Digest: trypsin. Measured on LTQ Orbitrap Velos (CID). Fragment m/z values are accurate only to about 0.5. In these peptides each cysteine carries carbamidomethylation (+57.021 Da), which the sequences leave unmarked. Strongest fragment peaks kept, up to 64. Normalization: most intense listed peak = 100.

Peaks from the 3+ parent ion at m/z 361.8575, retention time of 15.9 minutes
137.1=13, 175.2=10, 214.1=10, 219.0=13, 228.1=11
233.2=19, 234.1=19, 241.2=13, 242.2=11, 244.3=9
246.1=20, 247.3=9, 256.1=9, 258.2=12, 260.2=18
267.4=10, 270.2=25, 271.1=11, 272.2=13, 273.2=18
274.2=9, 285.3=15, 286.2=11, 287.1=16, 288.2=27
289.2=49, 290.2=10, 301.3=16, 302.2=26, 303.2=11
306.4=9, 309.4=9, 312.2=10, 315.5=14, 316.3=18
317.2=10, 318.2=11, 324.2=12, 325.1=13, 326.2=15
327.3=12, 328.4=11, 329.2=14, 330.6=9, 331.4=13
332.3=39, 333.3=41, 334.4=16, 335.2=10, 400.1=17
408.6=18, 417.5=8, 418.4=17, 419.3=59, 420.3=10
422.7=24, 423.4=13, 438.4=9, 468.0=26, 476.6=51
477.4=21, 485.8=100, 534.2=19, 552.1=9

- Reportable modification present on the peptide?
  The answer is yes: a heavy SILAC label on K2 and a heavy SILAC label on R9.

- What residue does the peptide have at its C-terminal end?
  That is arginine (R).

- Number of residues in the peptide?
  9 residues long.

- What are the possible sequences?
  1. LK[+8.0142]QDGDSFR[+10.0083], 0.95

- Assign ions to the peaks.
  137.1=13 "?", 175.2=10 "?", 214.1=10 "?", 219.0=13 "?", 228.1=11 "?"
233.2=19 "?", 234.1=19 "?", 241.2=13 "?", 242.2=11 "?", 244.3=9 "?"
246.1=20 "?", 247.3=9 "?", 256.1=9 "?", 258.2=12 "?", 260.2=18 "?"
267.4=10 "?", 270.2=25 "?", 271.1=11 "?", 272.2=13 "?", 273.2=18 "?"
274.2=9 "?", 285.3=15 "?", 286.2=11 "?", 287.1=16 "?", 288.2=27 "?"
289.2=49 "?", 290.2=10 "?", 301.3=16 "?", 302.2=26 "?", 303.2=11 "?"
306.4=9 "?", 309.4=9 "?", 312.2=10 "?", 315.5=14 "?", 316.3=18 "?"
317.2=10 "?", 318.2=11 "?", 324.2=12 "?", 325.1=13 "?", 326.2=15 "?"
327.3=12 "?", 328.4=11 "?", 329.2=14 "?", 330.6=9 "?", 331.4=13 "?"
332.3=39 "y(2)", 333.3=41 "b(6)^2", 334.4=16 "?", 335.2=10 "?", 400.1=17 "?"
408.6=18 "?", 417.5=8 "?", 418.4=17 "?", 419.3=59 "y(3)", 420.3=10 "y(3) isotope"
422.7=24 "?", 423.4=13 "?", 438.4=9 "?", 468.0=26 "?", 476.6=51 "?"
477.4=21 "?", 485.8=100 "y(8)^2", 534.2=19 "y(4)", 552.1=9 "?"

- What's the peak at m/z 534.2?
  The peak at m/z 534.2 is assigned to y(4), which represents the last 4 residues (DSFR), charge 1+.